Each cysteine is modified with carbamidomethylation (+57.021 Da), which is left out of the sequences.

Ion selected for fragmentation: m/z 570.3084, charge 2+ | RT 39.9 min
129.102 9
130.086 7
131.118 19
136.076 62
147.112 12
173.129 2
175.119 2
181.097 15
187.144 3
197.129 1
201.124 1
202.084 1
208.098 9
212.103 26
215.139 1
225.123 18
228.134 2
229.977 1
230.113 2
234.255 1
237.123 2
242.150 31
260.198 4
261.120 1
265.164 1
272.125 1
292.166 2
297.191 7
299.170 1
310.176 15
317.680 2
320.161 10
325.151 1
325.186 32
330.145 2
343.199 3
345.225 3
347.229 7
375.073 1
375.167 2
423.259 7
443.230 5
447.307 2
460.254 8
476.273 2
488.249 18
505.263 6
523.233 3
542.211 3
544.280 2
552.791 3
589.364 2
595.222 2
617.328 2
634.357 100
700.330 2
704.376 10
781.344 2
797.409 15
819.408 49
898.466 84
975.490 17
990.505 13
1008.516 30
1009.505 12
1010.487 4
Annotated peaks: 147.11 = y1 +K, 310.18 = y2 +Y, 423.26 = y3 +I, 634.36 = y5 +PN, 317.68 = y5^2, 898.47 = y7 +TY, 242.15 = b2 +IQ, 343.20 = b3 +T, 129.10 = y1-H2O, 130.09 = y1-NH3, 292.17 = y2-H2O, 617.33 = y5-NH3, 1008.52 = y8-H2O, 1009.51 = y8-NH3, 225.12 = b2-NH3, 325.19 = b3-H2O, 488.25 = b4-H2O, 700.33 = b6-NH3, 975.49 = b8-H2O, 212.10 = int PN, 228.13 = int NI, 230.11 = int QT, 375.17 = int YPN, 136.08 = imm Y
Top candidate: IQTYPNIYK
Chance of being right: 0.99
Not ruled out: n/a
Calculated mass: 1138.6023 Da
Intensity explained: 69%
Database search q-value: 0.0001
Neutral mass: 1138.602 Da
Residues whose order the peaks leave open: I1-Q2, P5-N6

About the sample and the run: The sample analysed here came from Plasmodium falciparum 3D7. Sample conditions: strain: 3D7; material: schizont-stage parasites (saponin-lysed infected erythrocytes); treatment: vehicle (DMSO); time: 11 hours labelling, 34 to 45 hours post-invasion; medium: RPMI 1640 with Albumax II; extract: YnMyr-labelled proteins, neutravidin enriched. Proteins were subjected to digestion with trypsin. Instrument = Q Exactive.